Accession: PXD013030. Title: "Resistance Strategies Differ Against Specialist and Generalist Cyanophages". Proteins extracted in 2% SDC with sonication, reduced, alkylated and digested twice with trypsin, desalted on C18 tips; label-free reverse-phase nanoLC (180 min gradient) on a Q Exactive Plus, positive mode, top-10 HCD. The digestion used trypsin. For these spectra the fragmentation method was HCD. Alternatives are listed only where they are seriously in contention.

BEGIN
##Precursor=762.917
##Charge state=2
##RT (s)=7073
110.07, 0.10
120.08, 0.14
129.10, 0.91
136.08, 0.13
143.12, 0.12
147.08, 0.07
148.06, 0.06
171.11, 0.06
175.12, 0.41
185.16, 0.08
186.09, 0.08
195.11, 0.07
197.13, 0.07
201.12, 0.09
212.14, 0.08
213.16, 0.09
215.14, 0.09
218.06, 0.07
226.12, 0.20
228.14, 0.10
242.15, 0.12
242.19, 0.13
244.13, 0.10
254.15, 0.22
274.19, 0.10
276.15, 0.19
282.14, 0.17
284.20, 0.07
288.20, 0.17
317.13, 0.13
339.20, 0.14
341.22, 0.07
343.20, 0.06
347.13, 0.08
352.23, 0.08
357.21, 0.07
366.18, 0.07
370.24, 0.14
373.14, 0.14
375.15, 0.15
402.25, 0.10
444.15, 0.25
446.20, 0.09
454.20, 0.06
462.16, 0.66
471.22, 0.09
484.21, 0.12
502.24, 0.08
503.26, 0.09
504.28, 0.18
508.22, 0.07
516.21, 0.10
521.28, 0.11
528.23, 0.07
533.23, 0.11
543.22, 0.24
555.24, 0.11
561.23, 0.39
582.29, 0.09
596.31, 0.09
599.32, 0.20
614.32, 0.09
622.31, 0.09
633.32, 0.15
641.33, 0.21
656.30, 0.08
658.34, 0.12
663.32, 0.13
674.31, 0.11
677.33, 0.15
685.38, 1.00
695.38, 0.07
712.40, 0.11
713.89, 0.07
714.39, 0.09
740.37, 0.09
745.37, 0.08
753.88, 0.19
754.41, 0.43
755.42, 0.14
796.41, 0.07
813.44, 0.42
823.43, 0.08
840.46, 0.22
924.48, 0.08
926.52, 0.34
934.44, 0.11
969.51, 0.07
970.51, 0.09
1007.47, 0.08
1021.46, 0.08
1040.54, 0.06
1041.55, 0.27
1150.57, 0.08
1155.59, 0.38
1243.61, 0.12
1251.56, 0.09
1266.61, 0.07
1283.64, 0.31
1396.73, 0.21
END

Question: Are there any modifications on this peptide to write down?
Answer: No, none.

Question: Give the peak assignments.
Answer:
y(1): 175.12
b(2): 242.19
y(2): 274.19
internal-IQP: 339.20
b(3)-H2O: 352.23
b(3): 370.24
y(3): 402.25
internal-LQND: 471.22
y(8)^2: 521.28
b(5)-NH3: 582.29
b(5): 599.32
y(10)-H2O^2: 633.32
y(5): 685.38
b(6): 712.40
precursor-NH3^2: 754.41
y(6)-NH3: 796.41
y(6): 813.44
b(7)-NH3: 823.43
b(7): 840.46
y(7): 926.52
y(8): 1041.55
y(9): 1155.59
y(10): 1283.64
y(11): 1396.73

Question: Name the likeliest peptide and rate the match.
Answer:
#1 KLQNDIQPWQVR 0.99